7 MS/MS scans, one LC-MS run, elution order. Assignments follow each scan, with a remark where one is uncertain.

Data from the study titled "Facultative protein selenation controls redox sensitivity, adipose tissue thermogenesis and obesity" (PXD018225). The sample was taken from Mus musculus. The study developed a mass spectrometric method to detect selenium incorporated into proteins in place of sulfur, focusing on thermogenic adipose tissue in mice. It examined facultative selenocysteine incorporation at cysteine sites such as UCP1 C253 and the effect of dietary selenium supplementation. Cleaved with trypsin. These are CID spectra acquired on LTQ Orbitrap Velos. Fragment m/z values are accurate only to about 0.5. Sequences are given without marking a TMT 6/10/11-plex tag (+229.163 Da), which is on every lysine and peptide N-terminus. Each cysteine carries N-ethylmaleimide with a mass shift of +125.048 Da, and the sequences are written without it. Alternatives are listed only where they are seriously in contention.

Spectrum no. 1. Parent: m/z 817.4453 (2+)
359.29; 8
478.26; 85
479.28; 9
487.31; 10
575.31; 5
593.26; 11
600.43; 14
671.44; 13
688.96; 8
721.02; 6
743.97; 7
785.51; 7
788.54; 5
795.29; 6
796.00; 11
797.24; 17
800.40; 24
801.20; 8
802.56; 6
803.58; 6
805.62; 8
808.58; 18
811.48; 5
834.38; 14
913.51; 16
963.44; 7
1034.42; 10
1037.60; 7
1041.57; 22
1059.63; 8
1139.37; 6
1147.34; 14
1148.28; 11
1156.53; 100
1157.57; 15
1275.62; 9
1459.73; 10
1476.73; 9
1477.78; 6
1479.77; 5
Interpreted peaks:
| m/z | ion |
|---|---|
| 478.26 | y4 |
| 593.26 | y5 +N[Deamidated] |
| 834.38 | y7 +LQ |
| 963.44 | y8 +E |
| 1034.42 | y9 +A |
| 1275.62 | y11 +QL |
| 359.29 | b1 +E |
| 487.31 | b2 +Q |
| 600.43 | b3 +L |
| 671.44 | b4 +A |
| 800.40 | b5 +E |
| 913.51 | b6 +L |
| 1041.57 | b7 +Q |
| 1156.53 | b8 +N[Deamidated] |
| 1459.73 | b11 +GFV |
| 575.31 | y5-H2O |
| 808.58 | prec-H2O^2+ |
| 479.28 | y4 iso1 |
| 1157.57 | b8 iso1 |
Top hit: EQLAELQN[Deamidated]GFVR, probability 0.99
Chemical formula: C69[13C]4H117N18[15N]O23; Calculated mass: 1632.8674 Da; Explained intensity: 71%; Precursor neutral mass: 1632.876 Da

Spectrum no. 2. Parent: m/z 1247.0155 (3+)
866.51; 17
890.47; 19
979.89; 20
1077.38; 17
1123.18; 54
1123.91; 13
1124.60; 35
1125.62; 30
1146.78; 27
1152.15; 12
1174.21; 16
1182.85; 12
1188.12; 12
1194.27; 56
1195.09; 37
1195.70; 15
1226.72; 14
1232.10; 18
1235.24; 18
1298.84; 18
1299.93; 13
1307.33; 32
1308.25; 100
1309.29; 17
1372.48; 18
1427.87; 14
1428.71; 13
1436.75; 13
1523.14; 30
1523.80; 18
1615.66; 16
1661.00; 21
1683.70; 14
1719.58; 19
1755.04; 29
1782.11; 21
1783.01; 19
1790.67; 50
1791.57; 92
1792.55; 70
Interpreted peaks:
| m/z | ion |
|---|---|
| 890.47 | y13^2+ |
| 1307.33 | y21^2+ |
| 866.51 | b4 |
| 979.89 | b14^2+ |
| 1188.12 | b26^3+ |
Top hit: AAHKQEPGLGFSFELTEQQKEFQATAR selected as M+3, probability 0.40; else AAHKQEPGLGFSFELTEQQ[Deamidated]KEFQATAR selected as M+2, probability 0.05
Either deamidation, or the instrument picked a heavier isotope.
Precursor neutral mass: 3738.025 Da (M+3 peak)

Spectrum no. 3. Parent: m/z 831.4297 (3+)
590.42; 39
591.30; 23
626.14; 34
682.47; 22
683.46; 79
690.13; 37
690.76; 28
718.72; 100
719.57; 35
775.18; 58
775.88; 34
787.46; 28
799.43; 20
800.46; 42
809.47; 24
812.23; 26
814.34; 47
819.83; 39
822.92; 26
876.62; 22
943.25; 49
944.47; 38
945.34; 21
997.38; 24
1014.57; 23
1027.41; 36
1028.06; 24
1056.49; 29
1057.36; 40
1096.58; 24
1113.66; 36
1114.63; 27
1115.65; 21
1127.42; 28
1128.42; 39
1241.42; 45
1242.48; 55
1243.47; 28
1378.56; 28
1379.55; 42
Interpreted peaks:
| m/z | ion |
|---|---|
| 812.23 | y6 |
| 943.25 | y7 +M |
| 1056.49 | y8 +L |
| 1127.42 | y9 +A |
| 1241.42 | y10 +N |
| 1378.56 | y11 +H |
| 690.13 | y11^2+ |
| 590.42 | b3 +TMQ |
| 800.46 | b5 +PL |
| 1014.57 | b7 +LT |
| 1113.66 | b8 +V |
| 626.14 | b9^2+ +H |
| 718.72 | b11^2+ +NA |
| 775.18 | b12^2+ +L |
| 1027.41 | b16^2+ |
| 1096.58 | b8-NH3 |
| 1114.63 | b8 iso1 |
Top hit: TMQPLLTVHNALMEEDTYR selected as M+1, probability 0.95
Chemical formula: C105[13C]4H176N27[15N]O34S2; Calculated mass: 2490.2450 Da; Explained intensity: 47%; Precursor neutral mass: 2491.267 Da (M+1 peak)

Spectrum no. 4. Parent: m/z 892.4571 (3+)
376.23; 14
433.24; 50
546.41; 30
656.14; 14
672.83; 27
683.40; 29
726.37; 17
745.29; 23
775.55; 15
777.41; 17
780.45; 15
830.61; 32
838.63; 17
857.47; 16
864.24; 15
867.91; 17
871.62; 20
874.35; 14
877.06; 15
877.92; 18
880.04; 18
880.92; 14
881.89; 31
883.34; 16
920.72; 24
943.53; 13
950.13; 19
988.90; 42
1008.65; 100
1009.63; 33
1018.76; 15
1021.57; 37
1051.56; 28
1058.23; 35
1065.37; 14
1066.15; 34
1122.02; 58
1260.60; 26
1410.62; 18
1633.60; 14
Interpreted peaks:
| m/z | ion |
|---|---|
| 376.23 | y1 +K |
| 433.24 | y2 +G |
| 546.41 | y3 +I |
| 683.40 | y4 +H |
| 830.61 | y5 +F |
| 943.53 | y6 +L |
| 950.13 | y15^2+ |
| 777.41 | b4 |
| 874.35 | b5 +P |
| 1260.60 | b9 |
| 1633.60 | b12 +EED |
| 1065.37 | b16^2+ |
| 1122.02 | b17^2+ +I |
Top hit: SMTCPST[Formyl]GLEEDVLFHIGK, probability 0.40; else SMTCPS[Formyl]TGLEEDVLFHIGK, probability 0.40
The doubt is over which residue is modified.
Precursor neutral mass: 2674.349 Da

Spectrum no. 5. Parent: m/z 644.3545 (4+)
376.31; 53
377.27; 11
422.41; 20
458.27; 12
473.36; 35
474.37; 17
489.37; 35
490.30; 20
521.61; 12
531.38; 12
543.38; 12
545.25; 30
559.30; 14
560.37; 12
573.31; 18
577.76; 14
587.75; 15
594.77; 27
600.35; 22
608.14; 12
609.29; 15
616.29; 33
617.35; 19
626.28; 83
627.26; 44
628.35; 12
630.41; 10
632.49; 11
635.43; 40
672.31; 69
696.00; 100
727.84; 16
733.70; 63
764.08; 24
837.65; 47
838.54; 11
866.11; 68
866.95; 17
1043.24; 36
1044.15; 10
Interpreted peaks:
| m/z | ion |
|---|---|
| 376.31 | y1 +K |
| 489.37 | y2 +L |
| 422.41 | y6^2+ |
| 473.36 | b2 +SR |
| 764.08 | b11^2+ |
| 837.65 | b12^2+ +F |
| 866.11 | b13^2+ +G |
| 1043.24 | b17^2+ |
| 543.38 | y3-NH3 |
| 600.35 | y4-NH3 |
| 377.27 | y1 iso1 |
Top hit: SREFIGSFLEMFGPEGALK selected as M+1, probability 0.99
Chemical formula: C113[13C]8H187N25[15N]2O32S; Calculated mass: 2572.3765 Da; Explained intensity: 32%; Precursor neutral mass: 2573.389 Da (M+1 peak)

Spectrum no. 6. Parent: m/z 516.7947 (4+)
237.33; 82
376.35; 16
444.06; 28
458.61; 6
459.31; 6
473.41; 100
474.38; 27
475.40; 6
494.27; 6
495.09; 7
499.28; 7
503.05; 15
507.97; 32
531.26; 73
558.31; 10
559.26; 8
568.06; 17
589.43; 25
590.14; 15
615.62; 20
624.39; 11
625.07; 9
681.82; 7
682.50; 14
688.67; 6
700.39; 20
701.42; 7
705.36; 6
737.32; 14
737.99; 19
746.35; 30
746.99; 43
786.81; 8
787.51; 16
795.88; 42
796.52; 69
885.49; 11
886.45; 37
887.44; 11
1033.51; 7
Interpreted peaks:
| m/z | ion |
|---|---|
| 376.35 | y1 +K |
| 473.41 | y2 +P |
| 237.33 | y2^2+ |
| 589.43 | y8^2+ |
| 746.99 | y10^2+ +EW |
| 700.39 | b4 |
| 886.45 | b5 +W |
| 444.06 | b5^2+ |
| 1033.51 | b6 +F |
| 568.06 | b7^2+ +T |
| 624.39 | b8^2+ +L |
| 681.82 | b9^2+ +D |
| 746.35 | b10^2+ +E |
| 795.88 | b11^2+ +V |
| 615.62 | b8-H2O^2+ |
| 737.32 | b10-H2O^2+ |
| 682.50 | y9^2+ or b4-H2O |
| 474.38 | y2 iso1 |
| 887.44 | b5 iso1 |
Top hit: LLDEWFTLDEVPK selected as M+1, probability 0.99
Chemical formula: C92[13C]8H153N17[15N]2O27; Calculated mass: 2062.1392 Da; Explained intensity: 62%; Precursor neutral mass: 2063.150 Da (M+1 peak)

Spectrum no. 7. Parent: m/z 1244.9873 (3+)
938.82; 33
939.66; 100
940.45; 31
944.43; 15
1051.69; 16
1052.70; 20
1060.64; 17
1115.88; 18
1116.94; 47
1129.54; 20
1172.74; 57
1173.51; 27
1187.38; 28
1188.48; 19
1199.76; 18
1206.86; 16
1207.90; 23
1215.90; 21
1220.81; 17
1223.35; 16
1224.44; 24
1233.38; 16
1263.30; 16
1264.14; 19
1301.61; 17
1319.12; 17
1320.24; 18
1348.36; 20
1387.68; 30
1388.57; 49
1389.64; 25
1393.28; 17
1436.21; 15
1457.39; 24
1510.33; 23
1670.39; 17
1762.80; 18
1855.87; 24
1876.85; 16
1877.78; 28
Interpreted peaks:
| m/z | ion |
|---|---|
| 1187.38 | y8 |
| 1387.68 | y10 +SL |
| 1301.61 | y19^2+ |
| 1876.85 | b11 |
| 938.82 | b11^2+ |
| 1051.69 | b13^2+ +PQ |
| 1115.88 | b14^2+ +Q |
| 1215.90 | b16^2+ +LS |
| 1206.86 | b16-H2O^2+ |
| 1263.30 | b17-H2O^2+ |
| 1188.48 | y8 iso1 |
Top hit: KLELADYLCEDPQQLSLEDTFSTMK selected as M+3, probability 0.60; else LVPSSYSAAVASLRTCPSISSAISSAVTSPPVGSE, probability 0.05
Another sequence also explains some of the peaks.
Precursor neutral mass: 3731.940 Da (M+3 peak)